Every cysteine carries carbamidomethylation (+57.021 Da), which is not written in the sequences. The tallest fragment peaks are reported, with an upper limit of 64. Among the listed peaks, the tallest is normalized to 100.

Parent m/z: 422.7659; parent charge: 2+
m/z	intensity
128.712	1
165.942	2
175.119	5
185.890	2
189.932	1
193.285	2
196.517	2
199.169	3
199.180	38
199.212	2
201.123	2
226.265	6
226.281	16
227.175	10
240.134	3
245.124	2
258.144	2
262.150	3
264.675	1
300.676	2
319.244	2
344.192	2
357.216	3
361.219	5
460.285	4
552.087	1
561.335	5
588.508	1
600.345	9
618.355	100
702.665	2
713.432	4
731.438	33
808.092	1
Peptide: ILGTVVSR (confidence 0.99)
PTMs: none; Chemical formula: C37H69N11O11; Calculated monoisotopic mass: 843.5178 Da; Error: -0.7 ppm; Bonds covered: 7 of 7; From protein: Uncharacterized protein (CHLRE_09g406550v5, A0A2K3DFA9); Protein positions: 377-384; Observed mass: 843.517 Da; Order not shown by the fragments: none
Peak labels: 175.119 -> y1; 199.180 -> a2; 201.123 -> internal TV; 227.175 -> b2; 240.134 -> internal GTV-H2O; 245.124 -> y2-NH3; 258.144 -> internal GTV; 262.150 -> y2; 300.676 -> y6-H2O^2; 344.192 -> y3-NH3; 357.216 -> y7-H2O^2; 361.219 -> y3; 460.285 -> y4; 561.335 -> y5; 600.345 -> y6-H2O; 618.355 -> y6; 713.432 -> y7-H2O; 731.438 -> y7

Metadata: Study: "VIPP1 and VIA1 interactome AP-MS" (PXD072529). The study's record names Synechocystis sp. PCC 6803 and Chlamydomonas reinhardtii. Sample details: extract: co-immunoprecipitation eluate, in-gel trypsin digest. The protein sample was treated with trypsin for digestion. Which fragmentation method? HCD.